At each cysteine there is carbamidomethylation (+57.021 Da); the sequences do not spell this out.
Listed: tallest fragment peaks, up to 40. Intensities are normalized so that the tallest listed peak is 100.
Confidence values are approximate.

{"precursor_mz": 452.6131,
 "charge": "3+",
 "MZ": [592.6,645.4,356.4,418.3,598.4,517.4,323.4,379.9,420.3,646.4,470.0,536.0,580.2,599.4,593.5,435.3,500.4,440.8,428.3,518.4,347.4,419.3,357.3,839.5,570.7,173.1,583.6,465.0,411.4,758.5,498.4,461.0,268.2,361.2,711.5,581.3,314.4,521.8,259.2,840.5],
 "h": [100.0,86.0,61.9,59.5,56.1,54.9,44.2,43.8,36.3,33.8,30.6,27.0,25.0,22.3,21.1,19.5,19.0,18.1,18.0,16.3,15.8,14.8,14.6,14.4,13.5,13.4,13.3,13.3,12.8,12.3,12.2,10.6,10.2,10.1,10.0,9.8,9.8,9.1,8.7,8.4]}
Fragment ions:
m/z 361.2: y3 +TLK
m/z 418.3: y4 +G
m/z 517.4: y5 +V
m/z 259.2: y5²⁺
m/z 645.4: y6 +Q
m/z 323.4: y6²⁺
m/z 758.5: y7 +I
m/z 379.9: y7²⁺
m/z 465.0: y9²⁺ +GL
m/z 500.4: y10²⁺ +A
m/z 536.0: y11²⁺ +A
m/z 592.6: y12²⁺ +L
m/z 173.1: b2 +AT
m/z 428.3: b5 +LAA
m/z 598.4: b7 +GL
m/z 711.5: b8 +I
m/z 356.4: b8²⁺
m/z 839.5: b9 +Q
m/z 420.3: b9²⁺
m/z 470.0: b10²⁺ +V
m/z 498.4: b11²⁺ +G
m/z 268.2: b3-H2O
m/z 347.4: b8-H2O²⁺
m/z 411.4: b9-H2O²⁺
m/z 461.0: b10-H2O²⁺
m/z 419.3: y4 iso1
m/z 518.4: y5 iso1
m/z 599.4: b7 iso1
m/z 646.4: y6 iso1
m/z 840.5: b9 iso1
Leading candidate: ATLAAGLIQVGTLK (very high, 99%)
Modifications: none; Elemental formula: C61H110N16O18; Calculated monoisotopic mass: 1354.8184 Da; Error: -0.7 ppm; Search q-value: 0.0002; Protein: Fe-assimilating protein 1 (h43, Q9LD42); Neutral mass: 1354.817 Da; Residues the ladder does not order: A1-T2, G6-L7, T12-K14

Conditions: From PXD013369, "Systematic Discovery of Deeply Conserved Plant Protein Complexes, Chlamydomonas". Organism(s): Chlamydomonas reinhardtii. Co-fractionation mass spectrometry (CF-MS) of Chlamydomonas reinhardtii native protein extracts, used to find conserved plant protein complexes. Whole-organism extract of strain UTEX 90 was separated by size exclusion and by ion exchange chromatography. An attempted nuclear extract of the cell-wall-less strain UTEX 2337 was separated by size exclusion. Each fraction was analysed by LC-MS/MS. The sample: run type: fraction series; strain: UTEX 2337 (cell wall-less); material: whole cells; extract: nuclear extract (CelLytic PN kit); method: size exclusion fractionation (BioSep-SEC-s4000), Orbitrap Fusion; fraction: 27. Digestion of the proteins employed trypsin. Low-resolution MS/MS; allow 0.5 m/z on fragment masses.